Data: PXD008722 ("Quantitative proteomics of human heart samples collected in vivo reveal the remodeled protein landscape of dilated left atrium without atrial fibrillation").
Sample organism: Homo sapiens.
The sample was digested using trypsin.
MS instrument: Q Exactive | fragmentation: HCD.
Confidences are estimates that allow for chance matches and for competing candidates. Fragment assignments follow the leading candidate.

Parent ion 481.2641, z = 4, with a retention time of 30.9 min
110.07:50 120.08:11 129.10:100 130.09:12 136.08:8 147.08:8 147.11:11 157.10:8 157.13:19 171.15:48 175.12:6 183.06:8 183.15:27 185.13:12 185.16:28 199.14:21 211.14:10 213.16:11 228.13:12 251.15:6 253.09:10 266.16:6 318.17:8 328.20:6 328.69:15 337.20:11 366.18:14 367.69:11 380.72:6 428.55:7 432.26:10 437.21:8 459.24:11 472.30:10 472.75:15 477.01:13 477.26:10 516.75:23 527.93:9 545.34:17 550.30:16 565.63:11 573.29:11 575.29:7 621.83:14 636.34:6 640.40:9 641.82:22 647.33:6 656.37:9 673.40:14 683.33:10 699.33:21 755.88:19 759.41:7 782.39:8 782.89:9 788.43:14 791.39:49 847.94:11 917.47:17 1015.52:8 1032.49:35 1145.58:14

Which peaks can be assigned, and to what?
110.07 immonium H, 129.10 y1-H2O, 130.09 y1-NH3, 147.11 y1, 157.13 LA-CO internal, 185.13 LA internal, 185.16 VL-CO internal, 211.14 b2-NH3, 213.16 VL internal, 251.15 HL internal, 253.09 DH internal, 328.20 y5-H2O++, 328.69 y5-NH3++, 337.20 y5++, 366.18 IDH internal, 380.72 b7-NH3++, 432.26 y3, 437.21 AIDH internal, 459.24 y7++, 477.01 prec-NH3++++, 477.26 prec-NH3++++ 13C, 516.75 y8++, 527.93 y13+++, 545.34 y4, 565.63 y14+++, 573.29 y9++, 640.40 b6, 641.82 y10++, 656.37 y5-NH3, 673.40 y5, 699.33 y11++, 755.88 y12++, 782.39 y13-H2O++, 782.89 y13-NH3++, 788.43 y6, 791.39 y13++, 847.94 y14++, 917.47 y7, 1032.49 y8, 1145.58 y9

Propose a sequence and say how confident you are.
KVLAIDHLN[Deamidated]EDQLREK
Confidence: very high, 99%